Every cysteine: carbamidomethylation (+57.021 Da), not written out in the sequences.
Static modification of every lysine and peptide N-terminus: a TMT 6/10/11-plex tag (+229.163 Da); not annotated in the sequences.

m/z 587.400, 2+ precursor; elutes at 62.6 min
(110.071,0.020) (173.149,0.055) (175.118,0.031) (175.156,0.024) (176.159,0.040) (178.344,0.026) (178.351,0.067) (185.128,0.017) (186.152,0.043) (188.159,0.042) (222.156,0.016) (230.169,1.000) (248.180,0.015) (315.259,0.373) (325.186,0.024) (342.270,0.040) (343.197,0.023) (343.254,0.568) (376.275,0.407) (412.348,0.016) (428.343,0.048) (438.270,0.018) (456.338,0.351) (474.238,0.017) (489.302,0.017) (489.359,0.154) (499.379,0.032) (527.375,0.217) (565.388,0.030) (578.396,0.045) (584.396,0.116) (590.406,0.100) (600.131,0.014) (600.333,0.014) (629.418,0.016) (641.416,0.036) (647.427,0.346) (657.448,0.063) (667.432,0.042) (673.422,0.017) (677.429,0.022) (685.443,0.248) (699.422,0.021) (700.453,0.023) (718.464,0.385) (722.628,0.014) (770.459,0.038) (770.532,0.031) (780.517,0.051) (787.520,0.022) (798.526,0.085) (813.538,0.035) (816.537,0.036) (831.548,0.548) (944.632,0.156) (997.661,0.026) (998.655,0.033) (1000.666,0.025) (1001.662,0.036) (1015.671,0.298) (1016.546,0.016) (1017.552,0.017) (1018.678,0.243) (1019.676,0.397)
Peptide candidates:
1. ILAGTIK (prob. 99%)
Elemental formula: C49[13C]8H102N10[15N]2O13
Monoisotopic mass: 1172.7898 Da
Share of listed intensity explained: 72%
Neutral mass: 1172.785 Da
Order not shown by the fragments: none
Identified fragments: int. LA 185.128; intact tag 230.169; a1+ 315.259; int. LAGT 343.197; b1+ 343.254; y1+ 376.275; a2+ 428.343; b2+ 456.338; y2+ 489.359; a3+ 499.379; b3+ 527.375; parent-H2O++ 578.396; b4+ 584.396; y3+ 590.406; y4-H2O+ 629.418; y4+ 647.427; a5+ 657.448; b5-H2O+ 667.432; b5+ 685.443; y5-H2O+ 700.453; y5+ 718.464; a6+ 770.532; b6-H2O+ 780.517; b6+ 798.526; y6-H2O+ 813.538; y6+ 831.548

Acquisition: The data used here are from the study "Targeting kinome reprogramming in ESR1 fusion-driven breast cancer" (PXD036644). Organisms in this study: Homo sapiens and Mus musculus. Experimental condition: material: patient-derived xenograft tumor; clinical group: ER-positive breast cancer; fraction: 04. The digestion used trypsin. Measured on LTQ Orbitrap (HCD).